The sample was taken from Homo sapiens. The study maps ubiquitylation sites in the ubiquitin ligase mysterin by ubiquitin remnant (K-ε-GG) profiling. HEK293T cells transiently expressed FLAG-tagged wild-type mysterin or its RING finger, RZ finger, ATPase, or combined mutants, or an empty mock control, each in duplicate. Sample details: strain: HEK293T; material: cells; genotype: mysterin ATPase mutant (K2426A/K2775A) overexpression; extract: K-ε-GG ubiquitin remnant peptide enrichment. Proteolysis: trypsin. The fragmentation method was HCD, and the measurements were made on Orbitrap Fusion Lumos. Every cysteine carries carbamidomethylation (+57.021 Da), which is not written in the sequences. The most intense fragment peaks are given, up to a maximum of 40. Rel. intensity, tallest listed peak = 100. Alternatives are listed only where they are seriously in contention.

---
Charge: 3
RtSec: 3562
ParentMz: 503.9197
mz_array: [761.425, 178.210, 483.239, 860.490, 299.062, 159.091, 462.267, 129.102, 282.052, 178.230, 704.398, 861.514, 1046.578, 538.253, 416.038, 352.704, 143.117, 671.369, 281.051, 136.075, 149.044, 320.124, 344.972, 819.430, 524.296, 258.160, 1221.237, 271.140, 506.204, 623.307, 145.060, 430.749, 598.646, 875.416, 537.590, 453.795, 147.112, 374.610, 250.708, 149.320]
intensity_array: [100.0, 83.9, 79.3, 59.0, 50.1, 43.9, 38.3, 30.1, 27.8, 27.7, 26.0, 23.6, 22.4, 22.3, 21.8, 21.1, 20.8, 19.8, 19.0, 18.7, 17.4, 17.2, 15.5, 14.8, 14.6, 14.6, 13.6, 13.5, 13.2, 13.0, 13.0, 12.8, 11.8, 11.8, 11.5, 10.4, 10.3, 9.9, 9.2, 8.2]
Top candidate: GSDGFWVGK[+114.0429]SSLR
Chance of being right: 99%
Could also be: -
Chemical formula: C66H100N20O21
Bond coverage: 6 of 12
Observed mass: 1508.737 Da
Peak annotations: 145.060 is b2, 159.091 is W immonium, 320.124 is internal DGF, 352.704 is y5^2, 430.749 is y7^2, 462.267 is y4, 506.204 is internal DGFW, 704.398 is y5, 761.425 is y6, 860.490 is y7, 1046.578 is y8